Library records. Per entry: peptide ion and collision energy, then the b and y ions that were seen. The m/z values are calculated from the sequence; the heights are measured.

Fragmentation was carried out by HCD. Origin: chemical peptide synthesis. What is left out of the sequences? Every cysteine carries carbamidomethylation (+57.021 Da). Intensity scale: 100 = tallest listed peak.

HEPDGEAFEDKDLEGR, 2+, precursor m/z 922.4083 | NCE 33
175.119 2 y1
232.140 11 y2
267.109 100 b2
361.183 2 y3
474.267 19 y4
479.188 4 b4
536.210 1 b5
554.767 1 y9++
589.294 5 y5
590.286 3 y10++
654.807 1 y11++
665.253 3 b6
683.318 8 y12++
717.389 21 y6
736.290 2 b7
740.831 4 y13++
789.358 48 y14++
832.416 7 y7
853.879 5 y15++
883.358 1 b8
961.458 6 y8
1012.401 1 b9
1108.527 8 y9
1127.428 3 b10
1179.564 11 y10
1308.607 2 y11
1365.628 17 y12
1370.550 2 b12
1480.655 3 y13
1577.708 71 y14
1612.676 1 b14
1706.750 2 y15

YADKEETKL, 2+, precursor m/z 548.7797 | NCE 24
132.102 12 y1
235.108 32 b2
260.197 19 y2
350.135 14 b3
361.245 33 y3
431.729 19 y7++
467.248 18 y8++
478.230 7 b4
483.232 100 b8++
490.287 7 y4
607.272 8 b5
619.330 13 y5
736.315 53 b6
747.425 13 y6
837.362 53 b7
862.452 37 y7
933.489 13 y8
965.457 14 b8

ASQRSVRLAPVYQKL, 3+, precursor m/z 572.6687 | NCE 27
132.102 4 y1
159.076 1 b2
222.122 1 b4++
260.197 19 y2
374.224 1 y6++
388.255 1 y3
393.222 2 b7++
443.236 1 b4
449.764 1 b8++
485.283 4 b9++
533.809 1 b10++
583.344 46 b11++
637.385 1 y11++
664.875 55 b12++
728.905 100 b13++
747.440 2 y6
792.952 8 b14++
931.561 1 y8

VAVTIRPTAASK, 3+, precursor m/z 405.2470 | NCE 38
147.113 98 y1
171.113 100 b2
234.145 95 y2
305.182 17 y3
422.256 9 y8++
472.780 22 y9++
477.267 3 y5
522.314 11 y10++
557.833 7 y11++
574.320 24 y6
730.421 14 y7
843.505 16 y8
944.552 47 y9